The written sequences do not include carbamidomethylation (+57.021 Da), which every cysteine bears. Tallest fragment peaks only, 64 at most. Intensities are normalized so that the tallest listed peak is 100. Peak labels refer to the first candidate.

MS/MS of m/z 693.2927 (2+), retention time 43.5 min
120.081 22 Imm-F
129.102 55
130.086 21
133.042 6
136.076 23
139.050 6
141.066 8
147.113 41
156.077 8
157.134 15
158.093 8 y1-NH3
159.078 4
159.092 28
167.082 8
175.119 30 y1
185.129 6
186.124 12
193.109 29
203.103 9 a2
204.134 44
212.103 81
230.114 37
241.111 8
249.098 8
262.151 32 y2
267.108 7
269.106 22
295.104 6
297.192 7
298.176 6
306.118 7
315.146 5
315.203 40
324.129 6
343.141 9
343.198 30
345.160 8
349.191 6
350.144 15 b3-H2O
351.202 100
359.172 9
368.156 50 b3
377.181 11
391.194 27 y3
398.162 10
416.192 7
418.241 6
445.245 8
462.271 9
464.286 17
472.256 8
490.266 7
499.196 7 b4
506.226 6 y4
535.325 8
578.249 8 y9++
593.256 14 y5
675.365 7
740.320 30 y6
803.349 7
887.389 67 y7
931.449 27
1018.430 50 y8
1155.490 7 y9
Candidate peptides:
#1 TEHMFFSDESR 0.99
Modifications: none | Chemical formula: C59H84N16O21S | Theoretical neutral mass: 1384.5718 Da | Bonds covered: 9 of 10 | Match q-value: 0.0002

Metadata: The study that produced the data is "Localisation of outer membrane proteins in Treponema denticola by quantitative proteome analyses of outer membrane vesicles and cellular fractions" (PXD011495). Taxonomy: Treponema denticola ATCC 35405. Sample conditions: strain: ATCC 35405. Proteolysis: trypsin. Spectra were acquired on Q Exactive.